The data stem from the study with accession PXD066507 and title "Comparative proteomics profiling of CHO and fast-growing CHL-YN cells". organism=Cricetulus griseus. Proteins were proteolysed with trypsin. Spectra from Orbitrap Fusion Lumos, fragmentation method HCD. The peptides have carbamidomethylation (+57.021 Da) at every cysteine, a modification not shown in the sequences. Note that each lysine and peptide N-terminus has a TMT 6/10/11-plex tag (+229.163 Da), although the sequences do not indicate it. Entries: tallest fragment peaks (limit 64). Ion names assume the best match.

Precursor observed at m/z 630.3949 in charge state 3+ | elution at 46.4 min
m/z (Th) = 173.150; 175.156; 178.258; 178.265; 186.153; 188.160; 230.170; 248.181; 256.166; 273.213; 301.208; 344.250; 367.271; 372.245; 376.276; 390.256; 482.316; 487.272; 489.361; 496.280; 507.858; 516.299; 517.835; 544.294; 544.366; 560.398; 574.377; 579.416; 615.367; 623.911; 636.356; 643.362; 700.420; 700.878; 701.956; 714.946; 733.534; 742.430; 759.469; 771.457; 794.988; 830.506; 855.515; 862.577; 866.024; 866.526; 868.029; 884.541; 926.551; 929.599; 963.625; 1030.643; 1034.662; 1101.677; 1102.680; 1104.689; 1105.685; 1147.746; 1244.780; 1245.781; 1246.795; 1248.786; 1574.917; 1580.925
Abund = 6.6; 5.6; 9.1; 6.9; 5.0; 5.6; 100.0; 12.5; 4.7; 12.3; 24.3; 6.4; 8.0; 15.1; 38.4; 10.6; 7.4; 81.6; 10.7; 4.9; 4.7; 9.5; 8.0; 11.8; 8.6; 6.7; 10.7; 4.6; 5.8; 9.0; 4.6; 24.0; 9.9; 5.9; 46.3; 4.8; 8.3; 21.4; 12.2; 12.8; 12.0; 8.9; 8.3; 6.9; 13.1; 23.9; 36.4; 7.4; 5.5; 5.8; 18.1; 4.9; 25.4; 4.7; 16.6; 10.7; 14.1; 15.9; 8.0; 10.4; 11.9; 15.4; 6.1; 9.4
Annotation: whole tag = 230.17, internal GVV = 256.17, a1 = 273.21, b1 = 301.21, a2 = 344.25, y2²⁺ = 367.27, b2 = 372.25, y1 = 376.28, y4²⁺ = 482.32, b3 = 487.27, a4 = 516.30, y5²⁺ = 517.84, b4 = 544.29, y6²⁺ = 574.38, a5 = 615.37, y7²⁺ = 623.91, b5 = 643.36, y9²⁺ = 701.96, y2 = 733.53, b6 = 742.43, y10²⁺ = 759.47, y11²⁺ = 794.99, b7 = 855.52, y3 = 862.58, b8 = 926.55, y4 = 963.63, y5 = 1034.66, y6 = 1147.75
Candidate: AAN[+0.9840]GVVLATEKK - 0.99
Mods: deamidation on N3; Matched intensity: 62%; Cleavages seen: 11 of 11; Source protein: Proteasome subunit alpha type-2 (Psma2, A0A8C2N0W5); Taxon: Cricetulus griseus; Precursor neutral mass: 1888.163 Da